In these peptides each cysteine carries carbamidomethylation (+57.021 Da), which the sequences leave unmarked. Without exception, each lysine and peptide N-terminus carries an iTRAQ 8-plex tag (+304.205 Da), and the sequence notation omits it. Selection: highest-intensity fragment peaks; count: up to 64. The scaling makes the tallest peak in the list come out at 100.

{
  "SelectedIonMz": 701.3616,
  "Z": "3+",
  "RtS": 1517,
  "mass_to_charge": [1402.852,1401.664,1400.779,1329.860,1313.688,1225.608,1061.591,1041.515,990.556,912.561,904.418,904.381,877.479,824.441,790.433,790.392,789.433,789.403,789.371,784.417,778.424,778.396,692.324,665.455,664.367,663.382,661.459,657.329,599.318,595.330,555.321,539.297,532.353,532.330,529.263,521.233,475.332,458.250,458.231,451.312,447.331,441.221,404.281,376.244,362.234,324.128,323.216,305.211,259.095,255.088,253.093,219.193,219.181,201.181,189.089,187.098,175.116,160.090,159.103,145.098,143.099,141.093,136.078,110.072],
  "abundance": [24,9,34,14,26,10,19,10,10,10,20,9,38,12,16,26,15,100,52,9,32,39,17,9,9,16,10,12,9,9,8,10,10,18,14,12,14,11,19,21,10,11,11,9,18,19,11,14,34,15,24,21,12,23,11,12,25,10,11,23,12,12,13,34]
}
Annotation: immonium H at 110.072 | immonium Y at 136.078 | y1 at 175.116 | whole tag at 305.211 | internal-AHD at 324.128 | b1 at 362.234 | a2 at 447.331 | y4 at 458.231 | y9 2+ at 521.233 | y5 at 529.263 | b3 at 532.330 | b4 at 663.382 | y6 at 692.324 | b5 at 778.396 | y7 at 789.403 | b6 at 877.479 | y8 at 904.418 | b7 at 990.556 | b8 at 1061.591 | y11 at 1225.608 | b10 at 1313.688
Leading candidate: GLGMN[+0.9840]VIAHDPYAPADR - 98%
Mods: deamidation on N5
Monoisotopic mass: 2101.0569 Da
Precursor error: +2.9 ppm
Explained intensity: 43%
Bonds covered: 13 of 16
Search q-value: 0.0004
Neutral mass: 2101.063 Da
Order not shown by the fragments: L2-G3, P14-D16

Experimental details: The origin of the sample is Arachis hypogaea. Experimental condition: run type: fraction series; material: shell; extract: high-pH reversed-phase peptide fraction; itraq channels: mixed treatment conditions. The proteins had been digested by trypsin. The instrument was TripleTOF 5600.